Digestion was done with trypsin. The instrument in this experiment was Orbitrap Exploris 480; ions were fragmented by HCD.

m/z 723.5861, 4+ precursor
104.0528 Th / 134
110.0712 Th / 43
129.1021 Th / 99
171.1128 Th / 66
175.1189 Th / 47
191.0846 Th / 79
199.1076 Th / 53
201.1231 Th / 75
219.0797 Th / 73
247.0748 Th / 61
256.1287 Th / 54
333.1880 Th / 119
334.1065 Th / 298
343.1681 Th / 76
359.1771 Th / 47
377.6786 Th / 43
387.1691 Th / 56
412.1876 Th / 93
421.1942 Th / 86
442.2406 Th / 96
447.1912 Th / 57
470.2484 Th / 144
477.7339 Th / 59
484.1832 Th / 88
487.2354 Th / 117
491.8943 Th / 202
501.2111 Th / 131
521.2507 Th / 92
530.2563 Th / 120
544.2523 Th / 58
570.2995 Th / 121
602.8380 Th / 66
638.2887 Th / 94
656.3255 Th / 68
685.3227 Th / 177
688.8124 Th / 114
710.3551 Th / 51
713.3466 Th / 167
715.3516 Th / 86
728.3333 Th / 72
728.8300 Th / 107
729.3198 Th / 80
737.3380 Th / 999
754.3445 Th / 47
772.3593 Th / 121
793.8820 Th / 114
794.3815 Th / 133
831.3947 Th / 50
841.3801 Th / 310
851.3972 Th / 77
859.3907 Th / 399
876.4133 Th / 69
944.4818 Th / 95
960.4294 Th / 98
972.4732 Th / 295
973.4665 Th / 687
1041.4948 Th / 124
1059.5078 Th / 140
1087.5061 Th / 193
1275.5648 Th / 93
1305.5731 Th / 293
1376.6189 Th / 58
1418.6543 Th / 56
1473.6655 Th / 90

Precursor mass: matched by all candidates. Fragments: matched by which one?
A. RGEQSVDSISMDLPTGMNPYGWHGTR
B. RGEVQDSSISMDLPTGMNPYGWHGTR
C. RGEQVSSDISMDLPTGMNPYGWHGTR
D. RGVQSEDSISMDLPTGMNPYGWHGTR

Answer: B
Matching b and y ions: 28 for A, 31 for B, 28 for C and 27 for D.

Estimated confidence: confident
Labelled peaks: 104.0528 M immonium, 110.0712 H immonium, 171.1128 int PT-CO, 175.1189 y1, 191.0846 int SM-CO, 199.1076 int PT, 201.1231 int SI, 219.0797 int SM, 247.0748 int MD, 256.1287 int PTG, 333.1880 y3, 334.1065 int SMD, 343.1681 b3, 377.6786 b7-H2O²⁺, 387.1691 int PTGM, 421.1942 b8-H2O²⁺, 442.2406 b4, 447.1912 int ISMD, 470.2484 y4, 477.7339 b9-H2O²⁺, 487.2354 y8²⁺, 491.8943 y13³⁺, 501.2111 int PTGMN, 521.2507 b10-H2O²⁺, 530.2563 b10²⁺, 544.2523 y9²⁺, 570.2995 b5, 638.2887 y11²⁺, 656.3255 y5, 685.3227 b6, 688.8124 y12²⁺, 713.3466 y6, 728.3333 y13-H2O²⁺, 728.8300 y13-NH3²⁺, 737.3380 y13²⁺, 754.3445 b7-H2O, 772.3593 b7, 793.8820 y14²⁺, 794.3815 y14²⁺+i, 831.3947 a8, 841.3801 b8-H2O, 851.3972 y15²⁺, 859.3907 b8, 876.4133 y7, 944.4818 a9, 960.4294 y17²⁺, 972.4732 b9, 973.4665 y8, 1041.4948 b10-H2O, 1059.5078 b10, 1087.5061 y9, 1275.5648 y11, 1305.5731 b12, 1376.6189 y12, 1418.6543 b13, 1473.6655 y13